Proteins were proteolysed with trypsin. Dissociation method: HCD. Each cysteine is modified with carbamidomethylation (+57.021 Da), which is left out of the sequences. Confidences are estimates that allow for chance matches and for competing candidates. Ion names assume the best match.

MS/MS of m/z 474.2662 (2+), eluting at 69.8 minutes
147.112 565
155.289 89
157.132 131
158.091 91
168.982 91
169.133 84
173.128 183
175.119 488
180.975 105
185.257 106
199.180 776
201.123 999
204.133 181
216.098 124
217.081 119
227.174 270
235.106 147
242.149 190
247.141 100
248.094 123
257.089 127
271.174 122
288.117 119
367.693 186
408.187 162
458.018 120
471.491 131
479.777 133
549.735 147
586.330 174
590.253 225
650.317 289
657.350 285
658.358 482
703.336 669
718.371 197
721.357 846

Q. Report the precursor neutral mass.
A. That works out to 946.518 Da: (m/z − 1.00728) × 2.

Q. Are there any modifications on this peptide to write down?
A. Yes, it is modified: oxidation on M6.

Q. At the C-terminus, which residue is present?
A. That is lysine (K).

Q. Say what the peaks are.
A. 147.112 -> y1 +K | 204.133 -> y2 +G | 408.187 -> y4 +M[Oxidation]G | 650.317 -> y6 +LE | 721.357 -> y7 +A | 227.174 -> b2 +IL | 657.350 -> y7-CH4SO | 703.336 -> y7-H2O | 199.180 -> a2

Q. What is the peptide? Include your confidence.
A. ILALEM[Oxidation]GGK, good

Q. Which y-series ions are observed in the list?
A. y1, y2, y4, y6 and y7.

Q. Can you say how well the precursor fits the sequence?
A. The computed m/z is 474.2652; the error is therefore +2.2 ppm.